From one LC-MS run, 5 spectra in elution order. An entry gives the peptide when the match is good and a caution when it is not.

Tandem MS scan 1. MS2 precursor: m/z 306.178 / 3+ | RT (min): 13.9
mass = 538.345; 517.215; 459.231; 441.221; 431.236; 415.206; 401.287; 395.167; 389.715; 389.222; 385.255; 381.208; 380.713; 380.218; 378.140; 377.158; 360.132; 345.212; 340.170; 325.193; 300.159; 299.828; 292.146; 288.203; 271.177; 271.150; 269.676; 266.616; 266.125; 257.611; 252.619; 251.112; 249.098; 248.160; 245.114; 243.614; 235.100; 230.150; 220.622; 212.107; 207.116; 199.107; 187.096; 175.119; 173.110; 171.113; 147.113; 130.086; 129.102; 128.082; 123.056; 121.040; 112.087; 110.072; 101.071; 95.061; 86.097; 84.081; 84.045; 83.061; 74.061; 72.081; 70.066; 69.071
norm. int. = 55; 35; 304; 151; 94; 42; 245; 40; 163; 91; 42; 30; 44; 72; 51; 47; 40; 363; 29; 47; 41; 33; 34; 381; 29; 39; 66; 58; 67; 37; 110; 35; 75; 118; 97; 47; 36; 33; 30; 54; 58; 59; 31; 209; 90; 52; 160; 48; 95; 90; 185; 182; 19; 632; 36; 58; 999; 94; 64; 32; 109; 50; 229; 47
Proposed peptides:
- RNSTIPTK (confidence 99%)
Peak identities:
m/z 70.066: Imm-P
m/z 74.061: y1++
m/z 84.081: Imm-K-NH3
m/z 86.097: Imm-L/I
m/z 112.087: Imm-R-NH3
m/z 129.102: y1-H2O+
m/z 130.086: y1-NH3+
m/z 147.113: y1+
m/z 173.110: y3++
m/z 230.150: y2-H2O+
m/z 248.160: y2+
m/z 271.150: b2+
m/z 340.170: b3-H2O+
m/z 345.212: y3+
m/z 380.713: y7++
m/z 431.236: a4+
m/z 441.221: b4-H2O+
m/z 459.231: b4+

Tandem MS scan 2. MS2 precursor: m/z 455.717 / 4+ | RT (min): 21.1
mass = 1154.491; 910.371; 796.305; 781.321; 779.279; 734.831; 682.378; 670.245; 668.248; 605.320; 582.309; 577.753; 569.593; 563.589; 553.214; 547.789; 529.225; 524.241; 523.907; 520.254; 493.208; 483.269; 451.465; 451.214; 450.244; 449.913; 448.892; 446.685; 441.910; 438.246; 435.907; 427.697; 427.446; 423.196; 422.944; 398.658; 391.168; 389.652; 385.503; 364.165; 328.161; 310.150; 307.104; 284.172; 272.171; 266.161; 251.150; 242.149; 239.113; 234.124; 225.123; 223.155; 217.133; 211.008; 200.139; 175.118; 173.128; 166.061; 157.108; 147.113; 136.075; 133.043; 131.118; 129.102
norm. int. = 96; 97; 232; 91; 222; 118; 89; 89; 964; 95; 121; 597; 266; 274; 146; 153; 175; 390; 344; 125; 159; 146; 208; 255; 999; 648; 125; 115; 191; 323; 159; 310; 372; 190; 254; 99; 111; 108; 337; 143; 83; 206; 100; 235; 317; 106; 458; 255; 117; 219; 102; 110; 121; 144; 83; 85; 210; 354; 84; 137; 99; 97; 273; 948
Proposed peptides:
- IHTGEKPFEC[Carbamidomethyl]KEC[Carbamidomethyl]GK (confidence 80%)
- LHTGEKPFEC[Carbamidomethyl]KEC[Carbamidomethyl]GK (confidence 20%)
Peak identities, assuming the first:
m/z 129.102: y1-H2O+
m/z 133.043: Imm-C(cam)
m/z 147.113: y1+
m/z 223.155: a2+
m/z 251.150: b2+
m/z 364.165: y3+
m/z 385.503: y9+++
m/z 391.168: y6++
m/z 427.446: y14++++
m/z 427.697: y14++++ isotope
m/z 446.685: y7-H2O++
m/z 451.214: parent-H2O++++
m/z 451.465: parent-NH3++++
m/z 493.208: y4+
m/z 523.907: y13+++
m/z 524.241: y13+++ isotope
m/z 529.225: y8++
m/z 569.593: y14+++
m/z 577.753: y9++
m/z 734.831: y12++
m/z 781.321: y6+
m/z 910.371: y7+
m/z 1154.491: y9+

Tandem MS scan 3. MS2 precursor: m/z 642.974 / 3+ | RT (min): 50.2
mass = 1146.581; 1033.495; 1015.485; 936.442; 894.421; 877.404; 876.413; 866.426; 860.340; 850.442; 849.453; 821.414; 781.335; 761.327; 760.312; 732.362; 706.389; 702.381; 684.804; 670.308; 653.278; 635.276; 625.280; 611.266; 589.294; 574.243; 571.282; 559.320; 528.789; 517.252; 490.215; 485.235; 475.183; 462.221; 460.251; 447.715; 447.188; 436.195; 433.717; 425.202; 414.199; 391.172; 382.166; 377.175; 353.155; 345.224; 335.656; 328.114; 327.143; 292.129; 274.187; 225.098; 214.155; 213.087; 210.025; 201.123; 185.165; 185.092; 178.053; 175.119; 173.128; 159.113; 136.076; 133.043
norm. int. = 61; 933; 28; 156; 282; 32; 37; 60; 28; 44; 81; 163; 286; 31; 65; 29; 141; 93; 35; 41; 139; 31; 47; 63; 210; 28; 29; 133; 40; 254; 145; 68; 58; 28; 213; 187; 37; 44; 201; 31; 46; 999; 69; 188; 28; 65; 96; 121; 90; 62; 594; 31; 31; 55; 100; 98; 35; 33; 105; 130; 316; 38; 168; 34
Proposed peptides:
- HSQHYQIPDDFVADVR (confidence 99%)
Peak identities:
m/z 136.076: Imm-Y
m/z 175.119: y1+
m/z 185.092: internal-PD-CO
m/z 213.087: internal-PD
m/z 225.098: b2+
m/z 274.187: y2+
m/z 292.129: internal-YQ
m/z 327.143: b5++
m/z 328.114: internal-PDD
m/z 353.155: b3+
m/z 382.166: b6-H2O++
m/z 391.172: b6++
m/z 447.715: b7++
m/z 460.251: y4+
m/z 462.221: a4+
m/z 475.183: internal-PDDF
m/z 490.215: b4+
m/z 517.252: y9++
m/z 559.320: y5+
m/z 611.266: b10++
m/z 625.280: a5+
m/z 653.278: b5+
m/z 684.804: b11++
m/z 706.389: y6+
m/z 781.335: b6+
m/z 821.414: y7+
m/z 866.426: a7+
m/z 876.413: b7-H2O+
m/z 894.421: b7+
m/z 936.442: y8+
m/z 1015.485: y9-H2O+
m/z 1033.495: y9+
m/z 1146.581: y10+

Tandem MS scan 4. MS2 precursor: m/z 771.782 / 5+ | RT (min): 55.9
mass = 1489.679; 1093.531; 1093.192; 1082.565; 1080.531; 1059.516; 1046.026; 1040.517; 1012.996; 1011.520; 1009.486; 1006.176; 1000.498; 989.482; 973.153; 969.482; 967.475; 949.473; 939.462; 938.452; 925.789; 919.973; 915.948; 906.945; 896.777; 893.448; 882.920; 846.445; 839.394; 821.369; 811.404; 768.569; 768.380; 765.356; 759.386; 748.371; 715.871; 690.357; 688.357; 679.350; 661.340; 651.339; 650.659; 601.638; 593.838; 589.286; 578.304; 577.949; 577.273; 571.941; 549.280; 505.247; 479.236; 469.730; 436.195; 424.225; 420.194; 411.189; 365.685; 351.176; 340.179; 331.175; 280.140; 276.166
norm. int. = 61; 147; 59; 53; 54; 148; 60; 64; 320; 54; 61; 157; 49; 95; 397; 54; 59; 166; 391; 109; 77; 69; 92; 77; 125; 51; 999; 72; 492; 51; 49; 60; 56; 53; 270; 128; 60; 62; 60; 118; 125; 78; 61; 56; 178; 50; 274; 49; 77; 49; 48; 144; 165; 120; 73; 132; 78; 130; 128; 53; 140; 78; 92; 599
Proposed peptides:
- AHAAQVTC[Carbamidomethyl]VAASPHKDSVFLSC[Carbamidomethyl]SEDNRILLWDTR (confidence 99%)
Peak identities:
m/z 276.166: y2+
m/z 280.140: b3+
m/z 331.175: b7-H2O++
m/z 340.179: b7++
m/z 351.176: b4+
m/z 411.189: b8-H2O++
m/z 420.194: b8++
m/z 469.730: b9++
m/z 479.236: b5+
m/z 505.247: b10++
m/z 577.273: y4+
m/z 577.949: b17+++
m/z 578.304: b6+
m/z 593.838: y9++
m/z 661.340: b7-H2O+
m/z 679.350: b7+
m/z 690.357: y5+
m/z 715.871: y11++
m/z 759.386: y12++
m/z 768.380: parent-NH3^5
m/z 821.369: b8-H2O+
m/z 882.920: y14++
m/z 896.777: y22+++
m/z 906.945: b18-H2O++
m/z 915.948: b18++
m/z 925.789: y23+++
m/z 938.452: b9+
m/z 939.462: y15++
m/z 949.473: y24+++
m/z 973.153: y25+++
m/z 989.482: b19++
m/z 1006.176: y26+++
m/z 1009.486: b10+
m/z 1012.996: y16++
m/z 1046.026: b20++
m/z 1059.516: y27+++
m/z 1080.531: b11+
m/z 1093.192: y28+++
m/z 1093.531: b30+++

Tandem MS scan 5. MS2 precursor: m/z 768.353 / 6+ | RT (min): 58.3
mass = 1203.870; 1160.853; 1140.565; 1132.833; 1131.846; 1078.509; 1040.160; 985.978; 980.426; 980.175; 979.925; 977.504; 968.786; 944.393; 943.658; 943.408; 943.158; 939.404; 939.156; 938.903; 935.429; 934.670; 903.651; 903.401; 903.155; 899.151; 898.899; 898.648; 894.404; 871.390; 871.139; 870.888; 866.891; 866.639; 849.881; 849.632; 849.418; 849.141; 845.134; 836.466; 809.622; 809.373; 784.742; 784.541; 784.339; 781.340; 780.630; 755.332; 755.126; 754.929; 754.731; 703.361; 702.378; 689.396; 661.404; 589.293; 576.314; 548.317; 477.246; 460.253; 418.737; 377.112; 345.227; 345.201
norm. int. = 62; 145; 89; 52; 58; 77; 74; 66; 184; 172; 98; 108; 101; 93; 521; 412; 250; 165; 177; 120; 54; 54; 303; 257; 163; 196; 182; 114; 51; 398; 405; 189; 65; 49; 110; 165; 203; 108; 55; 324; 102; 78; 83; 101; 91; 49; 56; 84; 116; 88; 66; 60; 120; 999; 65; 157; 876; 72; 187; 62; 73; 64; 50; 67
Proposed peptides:
- HEPLVLFC[Carbamidomethyl]ESC[Carbamidomethyl]DTLTC[Carbamidomethyl]RDC[Carbamidomethyl]QLNAHKDHQYQFLEDAVR (confidence 90%)
Peak identities:
m/z 345.201: b6++
m/z 345.227: y3+
m/z 377.112: internal-C[Carbamidomethyl]ES
m/z 418.737: b7++
m/z 460.253: y4+
m/z 477.246: b4+
m/z 548.317: a5+
m/z 576.314: b5+
m/z 589.293: y5+
m/z 661.404: a6+
m/z 689.396: b6+
m/z 702.378: y6+
m/z 836.466: b7+
m/z 968.786: y23+++
m/z 977.504: y8+
m/z 985.978: y16++
m/z 1040.160: y25+++
m/z 1078.509: y26+++
m/z 1131.846: y27+++
m/z 1140.565: y9+
m/z 1160.853: y28+++
m/z 1203.870: y29+++

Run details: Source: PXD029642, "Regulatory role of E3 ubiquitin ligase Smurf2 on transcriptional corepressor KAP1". The sample material stems from Homo sapiens. Sample details: strain: HEK293T; material: cells; genotype: FLAG-KAP1 overexpression. The protease used was trypsin. Fragmentation by HCD; spectra measured on Q Exactive.